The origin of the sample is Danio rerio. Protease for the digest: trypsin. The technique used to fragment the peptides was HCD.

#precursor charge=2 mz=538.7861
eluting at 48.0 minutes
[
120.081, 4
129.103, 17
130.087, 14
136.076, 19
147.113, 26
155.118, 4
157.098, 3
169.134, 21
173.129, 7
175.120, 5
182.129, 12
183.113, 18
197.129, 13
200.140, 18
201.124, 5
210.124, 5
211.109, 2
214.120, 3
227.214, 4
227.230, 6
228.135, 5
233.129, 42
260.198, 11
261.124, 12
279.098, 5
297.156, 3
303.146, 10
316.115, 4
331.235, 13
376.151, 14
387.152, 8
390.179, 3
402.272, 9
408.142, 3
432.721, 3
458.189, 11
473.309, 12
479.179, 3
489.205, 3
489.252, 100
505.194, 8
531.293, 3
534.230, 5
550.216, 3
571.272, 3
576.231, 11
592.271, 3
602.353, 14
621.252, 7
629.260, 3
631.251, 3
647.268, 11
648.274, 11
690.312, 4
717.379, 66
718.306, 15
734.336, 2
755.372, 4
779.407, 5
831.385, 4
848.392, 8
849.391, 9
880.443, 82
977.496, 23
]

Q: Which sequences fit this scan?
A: VPYDEAAALK
Probability: 99%

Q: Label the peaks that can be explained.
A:
129.103  y1-H2O
130.087  y1-NH3
136.076  imm(Y)
147.113  y1
169.134  a2
197.129  b2
214.120  int(AAA)
233.129  int(PY-CO)
260.198  y2
261.124  int(PY)
279.098  int(YD)
316.115  int(DEA)
331.235  y3
376.151  int(PYD)
387.152  int(DEAA)
402.272  y4
408.142  int(YDE)
473.309  y5
479.179  int(YDEA)
489.252  y9++
505.194  int(PYDE)
576.231  int(PYDEA)
602.353  y6
647.268  int(PYDEAA)
717.379  y7
880.443  y8
977.496  y9

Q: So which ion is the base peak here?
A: The peak at m/z 489.252 is the ion y9++, which here means the last 9 residues (PYDEAAALK), charge 2+.